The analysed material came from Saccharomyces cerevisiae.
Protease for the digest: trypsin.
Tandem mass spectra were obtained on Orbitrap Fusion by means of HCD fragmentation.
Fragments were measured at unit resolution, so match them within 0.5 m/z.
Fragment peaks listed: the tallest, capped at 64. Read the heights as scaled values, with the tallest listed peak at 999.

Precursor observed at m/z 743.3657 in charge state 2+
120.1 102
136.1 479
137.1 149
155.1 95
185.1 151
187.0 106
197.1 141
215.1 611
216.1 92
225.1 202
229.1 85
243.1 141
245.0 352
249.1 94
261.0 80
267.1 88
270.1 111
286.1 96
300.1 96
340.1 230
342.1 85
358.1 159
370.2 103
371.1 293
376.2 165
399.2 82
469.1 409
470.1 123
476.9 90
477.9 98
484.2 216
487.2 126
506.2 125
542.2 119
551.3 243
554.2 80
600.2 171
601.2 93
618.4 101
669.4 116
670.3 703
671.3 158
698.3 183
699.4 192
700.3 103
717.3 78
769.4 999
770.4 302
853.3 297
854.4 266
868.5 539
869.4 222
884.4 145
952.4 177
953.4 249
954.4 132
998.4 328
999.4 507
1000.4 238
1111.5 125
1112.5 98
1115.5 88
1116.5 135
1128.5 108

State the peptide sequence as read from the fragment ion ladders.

For the precursor at m/z 743.3657 in charge state 2+, the neutral mass is 1484.717 Da.

y series read C-terminus first; origin at water plus a proton (19.018):
y ion 155.1: +136.1 = residues not identified by this step
y ion 270.1: +115.0 = D
y ion 371.1: +101.0 = T
y ion 484.2: +113.1 = L/I
y ion 670.3: +186.1 = maybe W, or A + D, or E + G, or S + V; order not shown
y ion 769.4: +99.1 = V
y ion 868.5: +99.1 = V
y ion 999.4: +130.9 = M
y ion 1128.5: +129.1 = E
Interval from the last y ion to the full peptide (MH+): 357.2 = residues not identified by this step

b series | from N-terminus | start H+ (1.007):
b2 243.1: +242.1 = maybe E + L/I, or K/Q + N; order not shown
b3 358.1: +115.0 = D
b4 487.2: +129.1 = E
b5 618.4: +131.2 = M
b6 717.3: +98.9 = V
b ion 1115.5: +398.2 = residues not identified by this step
MH+ minus water minus the last b ion: 352.2 = residues not identified by this step

Reading, N- to C-terminus: <gap 242.1>DEMVV<gap 186.1>LTD<gap 136.1> (unresolved stretches are given as masses). Read L as L or I.

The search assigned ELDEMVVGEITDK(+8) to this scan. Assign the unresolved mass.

The gap of 242.1 is EL, calculated 242.127.
The gap of 186.1 is GE, calculated 186.064.
The gap of 136.1 is K(+8), calculated 136.109.
Total: 1484.716 Da calculated, 1484.717 Da from the precursor.

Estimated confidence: 0.99
Fragment ions: 155.1 = y1; 215.1 = a2; 225.1 = b2-18; 243.1 = b2; 270.1 = y2; 340.1 = b3-18; 358.1 = b3; 371.1 = y3; 469.1 = b4-18; 470.1 = b4-18 13C; 484.2 = y4; 487.2 = b4; 600.2 = b5-18; 618.4 = b5; 670.3 = y6; 671.3 = y6 13C; 699.4 = b6-18; 700.3 = b6-18 13C; 717.3 = b6; 769.4 = y7; 770.4 = y7 13C; 868.5 = y8; 869.4 = y8 13C; 999.4 = y9; 1000.4 = y9 13C; 1111.5 = y10-17; 1112.5 = y10-17 13C; 1115.5 = b10; 1128.5 = y10